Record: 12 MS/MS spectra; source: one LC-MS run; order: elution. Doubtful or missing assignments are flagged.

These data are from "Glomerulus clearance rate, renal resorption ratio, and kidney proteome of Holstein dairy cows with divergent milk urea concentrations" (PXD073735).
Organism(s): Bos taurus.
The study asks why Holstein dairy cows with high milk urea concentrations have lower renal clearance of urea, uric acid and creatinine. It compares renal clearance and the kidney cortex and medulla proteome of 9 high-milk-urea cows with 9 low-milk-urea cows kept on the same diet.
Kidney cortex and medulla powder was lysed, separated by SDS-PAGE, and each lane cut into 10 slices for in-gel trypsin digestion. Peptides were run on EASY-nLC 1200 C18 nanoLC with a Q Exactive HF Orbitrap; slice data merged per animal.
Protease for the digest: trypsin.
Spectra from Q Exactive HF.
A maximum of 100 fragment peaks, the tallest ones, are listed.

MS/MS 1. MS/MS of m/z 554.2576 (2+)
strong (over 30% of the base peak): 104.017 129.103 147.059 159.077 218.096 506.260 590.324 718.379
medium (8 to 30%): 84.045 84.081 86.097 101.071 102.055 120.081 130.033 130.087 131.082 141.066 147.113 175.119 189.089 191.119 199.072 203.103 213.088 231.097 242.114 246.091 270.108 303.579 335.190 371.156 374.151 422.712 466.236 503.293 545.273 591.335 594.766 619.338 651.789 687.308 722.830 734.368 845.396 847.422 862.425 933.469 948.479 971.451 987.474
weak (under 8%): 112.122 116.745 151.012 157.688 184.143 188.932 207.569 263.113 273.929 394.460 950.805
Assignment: C[+71.0371]AQDLGNSTK - firm
Mass error: -1.8 ppm
Peak identities: 84.045 imm(Q-NH3); 84.081 imm(K-NH3); 86.097 imm(L/I); 101.071 imm(Q); 129.103 y1-H2O; 130.087 y1-NH3; 147.059 a1; 147.113 y1; 218.096 a2; 246.091 b2; 335.190 y3; 374.151 b3; 422.712 y8-H2O++; 506.260 y5; 619.338 y6; 734.368 y7; 845.396 y8-NH3; 862.425 y8; 933.469 y9
Likely interfering peptide: SATEQSGTGIR [z=2] - 159.077 b2; 175.119 y1; 503.293 y5; 590.324 y6; 847.422 y8; 948.479 y9

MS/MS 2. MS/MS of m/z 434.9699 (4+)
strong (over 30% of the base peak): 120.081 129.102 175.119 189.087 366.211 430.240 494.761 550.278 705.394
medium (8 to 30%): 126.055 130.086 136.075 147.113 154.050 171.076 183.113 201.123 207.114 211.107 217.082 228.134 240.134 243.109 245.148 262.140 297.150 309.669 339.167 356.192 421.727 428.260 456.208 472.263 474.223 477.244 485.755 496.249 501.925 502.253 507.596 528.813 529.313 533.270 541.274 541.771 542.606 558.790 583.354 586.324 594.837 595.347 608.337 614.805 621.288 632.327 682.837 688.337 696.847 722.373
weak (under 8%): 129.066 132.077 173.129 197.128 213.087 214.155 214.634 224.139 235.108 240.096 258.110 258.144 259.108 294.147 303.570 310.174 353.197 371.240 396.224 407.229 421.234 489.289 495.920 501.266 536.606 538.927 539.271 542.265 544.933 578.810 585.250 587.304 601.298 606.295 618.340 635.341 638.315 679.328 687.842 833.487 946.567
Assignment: SEKEFQEQLESARR - firm
Mass error: +0.9 ppm
Peak identities: 120.081 imm(F); 175.119 y1; 189.087 a2; 217.082 b2; 240.096 internal-QE-H2O; 240.134 internal-EK-H2O; 245.148 y4++; 258.110 internal-QE; 258.144 internal-EK; 309.669 y5++; 366.211 y6++; 421.234 y7-H2O++; 421.727 y7-NH3++; 430.240 y7++; 456.208 b4-H2O; 472.263 y4-NH3; 474.223 b4; 485.755 y8-H2O++; 489.289 y4; 494.761 y8++; 507.596 y12+++; 533.270 internal-KEFQ; 550.278 y9-NH3++; 558.790 y9++; 621.288 b5; 632.327 y10++; 687.842 y11-H2O++; 688.337 y11-NH3++; 696.847 y11++
Likely interfering peptide: LNQLKPGLQYK [z=3] - 147.113 y1; 228.134 b2; 310.174 y2; 356.192 b3; 608.337 y5; 705.394 y6; 833.487 y7; 946.567 y8

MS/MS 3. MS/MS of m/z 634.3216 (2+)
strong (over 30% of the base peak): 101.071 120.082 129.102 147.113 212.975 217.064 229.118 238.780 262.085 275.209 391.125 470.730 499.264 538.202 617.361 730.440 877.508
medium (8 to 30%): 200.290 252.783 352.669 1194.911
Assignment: M[+15.9949]NEFLENVKK - firm
Mass error: +0.6 ppm
Peak identities: 120.082 imm(F); 129.102 y1-H2O; 147.113 y1; 262.085 b2; 275.209 y2; 391.125 b3; 538.202 b4; 617.361 y5; 730.440 y6; 877.508 y7

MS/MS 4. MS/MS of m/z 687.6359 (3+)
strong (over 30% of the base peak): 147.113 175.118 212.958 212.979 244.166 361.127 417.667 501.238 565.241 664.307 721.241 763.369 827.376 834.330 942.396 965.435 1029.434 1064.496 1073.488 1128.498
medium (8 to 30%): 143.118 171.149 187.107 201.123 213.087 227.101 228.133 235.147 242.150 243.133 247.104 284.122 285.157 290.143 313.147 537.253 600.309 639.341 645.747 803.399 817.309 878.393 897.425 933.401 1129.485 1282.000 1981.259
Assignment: TDM[+15.9949]DNQIVVSDYVQM[+15.9949]DR - firm
Mass error: +1.6 ppm
Peak identities: 175.118 y1; 187.107 internal-VS; 228.133 internal-VQ; 242.150 internal-QI; 290.143 y2; 501.238 y4-CH4SO; 565.241 y4; 600.309 y5-CH4SO; 664.307 y5; 721.241 b6; 763.369 y6-CH4SO; 817.309 b7-NH3; 827.376 y6; 834.330 b7; 878.393 y7-CH4SO; 933.401 b8; 942.396 y7; 965.435 y8-CH4SO; 1029.434 y8; 1064.496 y9-CH4SO; 1128.498 y9

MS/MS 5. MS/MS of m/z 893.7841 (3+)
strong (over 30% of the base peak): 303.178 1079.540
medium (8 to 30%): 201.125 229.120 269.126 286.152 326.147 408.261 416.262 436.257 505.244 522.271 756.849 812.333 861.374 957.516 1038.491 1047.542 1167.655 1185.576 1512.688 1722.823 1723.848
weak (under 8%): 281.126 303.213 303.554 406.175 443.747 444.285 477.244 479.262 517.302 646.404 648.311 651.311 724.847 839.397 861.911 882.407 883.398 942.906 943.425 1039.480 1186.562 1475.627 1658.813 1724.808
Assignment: GPGNPVPGPLAPLPDYM[+15.9949]SEEKLQEK - tentative
Peak identities: 269.126 internal-PGN; 326.147 b4; 406.175 b5-NH3; 436.257 internal-PGPLA; 505.244 b6-NH3; 517.302 y4; 522.271 b6; 724.847 y12-CH4SO++; 756.849 y12++; 861.911 y14++; 957.516 b11; 1047.542 y19-CH4SO++; 1079.540 y19++; 1167.655 b13; 1512.688 y12; 1722.823 y14

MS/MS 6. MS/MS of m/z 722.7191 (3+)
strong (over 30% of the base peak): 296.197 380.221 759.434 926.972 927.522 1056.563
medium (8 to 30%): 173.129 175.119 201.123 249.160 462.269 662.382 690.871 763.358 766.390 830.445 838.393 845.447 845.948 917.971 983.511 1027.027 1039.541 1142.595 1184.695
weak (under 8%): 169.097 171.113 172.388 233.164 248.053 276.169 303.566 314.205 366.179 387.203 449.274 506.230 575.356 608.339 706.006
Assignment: LSLYGTAEFKEPAPSLTVSR - firm
Mass error: -0.6 ppm
Peak identities: 169.097 internal-PA; 173.129 a2; 175.119 y1; 201.123 b2; 276.169 internal-FK; 296.197 b3-H2O; 314.205 b3; 380.221 y7++; 462.269 y4; 575.356 y5; 662.382 y6; 759.434 y7; 845.447 y16++; 845.948 y16++ isotope; 917.971 y17-H2O++; 926.972 y17++; 927.522 y9; 983.511 y18++; 1027.027 y19++; 1039.541 y10-NH3; 1056.563 y10

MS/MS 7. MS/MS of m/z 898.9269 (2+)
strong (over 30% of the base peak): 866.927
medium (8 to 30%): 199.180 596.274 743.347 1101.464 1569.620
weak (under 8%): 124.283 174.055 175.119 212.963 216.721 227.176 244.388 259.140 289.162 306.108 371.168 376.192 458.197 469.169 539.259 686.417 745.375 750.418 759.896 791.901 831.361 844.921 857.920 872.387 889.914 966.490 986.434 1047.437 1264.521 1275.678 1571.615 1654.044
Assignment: [+42.0106]-GDRSPFETDM[+15.9949]LTLTR - good
Mass error: -1.0 ppm
Peak identities: 175.119 y1; 259.140 y2-NH3; 371.168 b3; 458.197 b4; 539.259 y9-H2O++; 686.417 y6-CH4SO; 750.418 y6; 759.896 y13-CH4SO++; 791.901 y13++; 831.361 b7; 866.927 precursor-CH4SO++; 889.914 precursor-H2O++; 966.490 y8; 1047.437 b9

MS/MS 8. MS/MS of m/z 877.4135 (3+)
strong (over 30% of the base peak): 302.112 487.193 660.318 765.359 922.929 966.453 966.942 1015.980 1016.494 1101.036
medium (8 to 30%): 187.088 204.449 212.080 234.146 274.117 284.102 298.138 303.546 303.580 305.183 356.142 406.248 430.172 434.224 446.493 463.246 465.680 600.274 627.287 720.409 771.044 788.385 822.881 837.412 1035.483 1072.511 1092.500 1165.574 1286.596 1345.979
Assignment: DWQGLVSSLDSRPGDTQGAPEEASK - firm
Mass error: -2.6 ppm
Peak identities: 234.146 y2; 274.117 a2; 284.102 b2-H2O; 298.138 internal-APE; 302.112 b2; 305.183 y3; 356.142 internal-PEE; 430.172 b3; 434.224 y4; 487.193 b4; 600.274 b5; 660.318 y6; 765.359 y15++; 788.385 y8; 822.881 y16++; 922.929 y18++; 966.453 y19++; 1015.980 y20++; 1072.511 y21++; 1101.036 y22++; 1286.596 y13

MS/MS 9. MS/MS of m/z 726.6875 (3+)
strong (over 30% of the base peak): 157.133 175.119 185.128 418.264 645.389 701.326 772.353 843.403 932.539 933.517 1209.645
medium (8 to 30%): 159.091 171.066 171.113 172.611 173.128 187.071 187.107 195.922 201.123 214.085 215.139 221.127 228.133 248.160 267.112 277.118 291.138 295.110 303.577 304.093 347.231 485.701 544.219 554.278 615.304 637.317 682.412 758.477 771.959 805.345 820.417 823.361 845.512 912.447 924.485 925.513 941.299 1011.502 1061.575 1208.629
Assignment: IADGTM[+15.9949]AFM[+15.9949]FESSLNIAVTK - firm
Mass error: +1.0 ppm
Peak identities: 157.133 a2; 185.128 b2; 201.123 y4-NH3++; 248.160 y2; 347.231 y3; 418.264 y4; 645.389 y6; 758.477 y7; 805.345 b8-H2O; 823.361 b8; 845.512 y8; 932.539 y9; 1061.575 y10; 1208.629 y11

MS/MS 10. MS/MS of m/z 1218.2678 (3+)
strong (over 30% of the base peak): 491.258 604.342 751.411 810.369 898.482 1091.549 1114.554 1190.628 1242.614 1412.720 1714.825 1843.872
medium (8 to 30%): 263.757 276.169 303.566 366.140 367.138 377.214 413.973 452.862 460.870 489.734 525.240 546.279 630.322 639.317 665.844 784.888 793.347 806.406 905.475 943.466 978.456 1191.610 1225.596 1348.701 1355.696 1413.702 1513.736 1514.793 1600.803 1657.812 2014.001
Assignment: VGEPGQAGNPALVSAYGAGLEGGSTGIQSEFFINTTR - firm
Mass error: +0.3 ppm
Peak identities: 276.169 y2; 377.214 y3; 491.258 y4; 525.240 internal-PGQAGN; 604.342 y5; 639.317 b7; 751.411 y6; 793.347 b9-NH3; 810.369 b9; 898.482 y7; 978.456 b11; 1091.549 b12; 1114.554 y9; 1190.628 b13; 1225.596 y10-NH3; 1242.614 y10; 1348.701 b15; 1355.696 y11; 1412.720 y12; 1413.702 y28-NH3++; 1513.736 y13; 1600.803 y14; 1657.812 y15; 1714.825 y16; 1843.872 y17; 2014.001 y19

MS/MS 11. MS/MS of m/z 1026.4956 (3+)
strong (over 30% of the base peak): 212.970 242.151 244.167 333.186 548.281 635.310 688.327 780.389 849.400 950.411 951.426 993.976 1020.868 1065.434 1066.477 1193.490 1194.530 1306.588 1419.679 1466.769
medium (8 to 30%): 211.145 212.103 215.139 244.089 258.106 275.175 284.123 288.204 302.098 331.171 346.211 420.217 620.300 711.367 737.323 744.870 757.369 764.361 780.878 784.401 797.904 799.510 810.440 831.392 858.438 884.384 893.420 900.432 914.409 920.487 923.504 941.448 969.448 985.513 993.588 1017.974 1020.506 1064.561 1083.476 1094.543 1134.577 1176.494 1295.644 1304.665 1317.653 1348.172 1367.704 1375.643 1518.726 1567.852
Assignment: VDLSSSM[+15.9949]LPADSVGLAVILQDGEESGASSAR - good
Mass error: -7.2 ppm
Peak identities: 242.151 internal-GLA; 284.123 internal-PAD; 302.098 internal-DGE; 333.186 y3; 420.217 y4; 548.281 y6; 635.310 y7; 764.361 y8; 831.392 b8-H2O; 849.400 b8; 950.411 y10; 1020.506 precursor-H2O+++; 1065.434 y11; 1176.494 y12-NH3; 1193.490 y12; 1306.588 y13; 1375.643 b14; 1419.679 y14; 1518.726 y15

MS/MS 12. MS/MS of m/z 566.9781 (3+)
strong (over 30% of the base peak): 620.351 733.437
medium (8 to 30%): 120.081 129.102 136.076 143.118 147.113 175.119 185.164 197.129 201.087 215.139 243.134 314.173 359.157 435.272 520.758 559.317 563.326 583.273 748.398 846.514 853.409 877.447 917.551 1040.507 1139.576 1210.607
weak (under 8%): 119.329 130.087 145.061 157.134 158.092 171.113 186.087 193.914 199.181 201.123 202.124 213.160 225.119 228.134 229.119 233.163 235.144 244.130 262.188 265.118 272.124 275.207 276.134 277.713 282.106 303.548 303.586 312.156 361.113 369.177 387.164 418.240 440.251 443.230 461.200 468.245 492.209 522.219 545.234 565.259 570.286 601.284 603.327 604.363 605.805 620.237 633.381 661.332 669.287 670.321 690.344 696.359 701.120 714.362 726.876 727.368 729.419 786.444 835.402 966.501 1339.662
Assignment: YTEQFLALIGQFIR - firm
Mass error: -1.0 ppm
Peak identities: 120.081 imm(F); 136.076 imm(Y); 158.092 y1-NH3; 175.119 y1; 265.118 b2; 359.157 internal-TEQ; 418.240 y3-NH3; 435.272 y3; 522.219 b4; 563.326 y4; 603.327 y5-NH3; 620.351 y5; 669.287 b5; 733.437 y6; 835.402 b7-H2O; 846.514 y7; 853.409 b7; 917.551 y8; 966.501 b8
Likely interfering peptide: ELSGVDLVIEAVYEDMNLKK [z=4] - 147.113 y1; 243.134 b2; 275.207 y2; 601.284 b6; 714.362 b7; 748.398 y6; 877.447 y7; 1040.507 y8; 1139.576 y9; 1210.607 y10; 1339.662 y11